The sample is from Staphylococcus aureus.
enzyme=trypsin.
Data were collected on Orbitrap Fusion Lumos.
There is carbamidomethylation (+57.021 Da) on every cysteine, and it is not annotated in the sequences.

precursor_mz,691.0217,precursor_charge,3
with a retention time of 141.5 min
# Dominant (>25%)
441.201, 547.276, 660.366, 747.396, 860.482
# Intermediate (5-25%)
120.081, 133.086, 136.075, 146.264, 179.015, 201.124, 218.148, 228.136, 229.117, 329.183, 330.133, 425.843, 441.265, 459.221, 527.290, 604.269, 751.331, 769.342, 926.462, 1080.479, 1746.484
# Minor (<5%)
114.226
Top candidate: ETLDYFIDTLISIAEEAK - 90%
Modifications: none; Elemental formula: C94H147N19O33; Calculated monoisotopic mass: 2070.0409 Da; Cleavages seen: 7 of 17; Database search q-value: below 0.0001; Protein match: Probable glycine dehydrogenase (decarboxylating) subunit 2 (gcvPB, P64219); Measured neutral mass: 2070.043 Da
Annotation: y2 +AK 218.148 | y5 +AEE 547.276 | y6 +I 660.366 | y7 +S 747.396 | y8 +I 860.482 | b4 459.221 | b6 +YF 769.342 | y2-NH3 201.124 | y3-H2O 329.183 | b4-H2O 441.201 | b5-H2O 604.269 | b6-H2O 751.331 | b9-H2O 1080.479 | int(AEE) 330.133 | imm(F) 120.081 | imm(Y) 136.075